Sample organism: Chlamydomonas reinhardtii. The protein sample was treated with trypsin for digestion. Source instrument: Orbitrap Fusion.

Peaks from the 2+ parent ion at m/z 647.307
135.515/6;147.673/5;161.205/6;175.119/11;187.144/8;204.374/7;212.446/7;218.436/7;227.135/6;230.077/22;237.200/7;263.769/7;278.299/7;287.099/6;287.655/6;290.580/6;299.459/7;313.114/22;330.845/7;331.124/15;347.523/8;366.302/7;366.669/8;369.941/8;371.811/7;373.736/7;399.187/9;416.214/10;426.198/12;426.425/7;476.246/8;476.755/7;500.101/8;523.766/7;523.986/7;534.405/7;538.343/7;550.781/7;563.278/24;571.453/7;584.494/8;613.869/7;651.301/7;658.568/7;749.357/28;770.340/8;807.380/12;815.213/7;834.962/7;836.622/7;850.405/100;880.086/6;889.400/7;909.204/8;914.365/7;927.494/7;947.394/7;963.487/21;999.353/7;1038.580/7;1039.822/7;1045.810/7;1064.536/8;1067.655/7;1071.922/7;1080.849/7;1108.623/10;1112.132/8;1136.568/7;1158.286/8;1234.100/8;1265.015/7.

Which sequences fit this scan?
DNTITWSSVDR, 99%

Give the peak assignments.
y1 175.12, b2 230.08, b3-H2O 313.11, b3 331.12, y6-NH3 2+ 366.67, b4-H2O 426.20, y4 476.25, y9-H2O 2+ 523.77, y5 563.28, y6 749.36, y7 850.41, y8 963.49, y9 1064.54

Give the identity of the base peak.
m/z: 850.405 | Ion: y7 | Description: the last 7 residues (TWSSVDR), charge 1+

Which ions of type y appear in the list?
y1, y4, y5, y6, y7, y8 and y9.

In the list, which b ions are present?
b2 and b3.

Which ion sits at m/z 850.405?
What appears at m/z 850.405 is y7, namely the last 7 residues (TWSSVDR), charge 1+.